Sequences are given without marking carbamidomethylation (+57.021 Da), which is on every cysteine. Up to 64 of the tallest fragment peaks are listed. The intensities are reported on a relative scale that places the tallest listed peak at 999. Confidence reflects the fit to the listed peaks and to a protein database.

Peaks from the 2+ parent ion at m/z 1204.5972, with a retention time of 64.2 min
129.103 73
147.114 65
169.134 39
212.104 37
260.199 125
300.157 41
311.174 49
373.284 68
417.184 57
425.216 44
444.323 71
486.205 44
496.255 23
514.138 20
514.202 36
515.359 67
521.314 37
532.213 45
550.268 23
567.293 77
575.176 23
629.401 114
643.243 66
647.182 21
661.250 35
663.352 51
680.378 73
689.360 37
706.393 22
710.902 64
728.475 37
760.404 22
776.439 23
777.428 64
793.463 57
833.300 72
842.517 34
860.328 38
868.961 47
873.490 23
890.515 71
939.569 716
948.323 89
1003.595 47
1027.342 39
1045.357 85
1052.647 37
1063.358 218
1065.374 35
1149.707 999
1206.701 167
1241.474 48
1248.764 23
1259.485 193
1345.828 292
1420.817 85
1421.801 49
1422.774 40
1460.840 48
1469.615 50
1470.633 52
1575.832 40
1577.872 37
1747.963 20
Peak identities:
* 147.114 = y1
* 260.199 = y2
* 373.284 = y3
* 444.323 = y4
* 515.359 = y5
* 629.401 = y6
* 728.475 = y7
* 842.517 = y8
* 939.569 = y9
* 1052.647 = y10
* 1149.707 = y11
* 1248.764 = y12
* 1345.828 = y13
* 1460.840 = y14
* 417.184 = b4
* 532.213 = b5
* 661.250 = b6
* 833.300 = b8
* 948.323 = b9
* 1063.358 = b10
* 1259.485 = b12
* 1469.615 = b14
* 129.103 = y1-H2O
* 514.202 = b5-H2O
* 643.243 = b6-H2O
* 1045.357 = b10-H2O
* 1241.474 = b12-H2O
* 212.104 = int PN
* 311.174 = int PNV
* 425.216 = int PNVN
* 496.255 = int PNVNA
* 521.314 = int PLPNV
* 567.293 = int PNVNAA
Suggested sequence: LGMDDEGDDDPVPLPNVNAAILK
Confidence: very high, 99%
Also possible: nothing close
PTMs: none
Molecular formula: C103H166N26O38S
Monoisotopic mass: 2407.1577 Da
Error: +9.2 ppm
Share of listed intensity explained: 74%
Bonds covered: 18 of 22
Protein's organism: Homo sapiens

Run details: The sample comes from Homo sapiens. MS/MS fragmentation: HCD.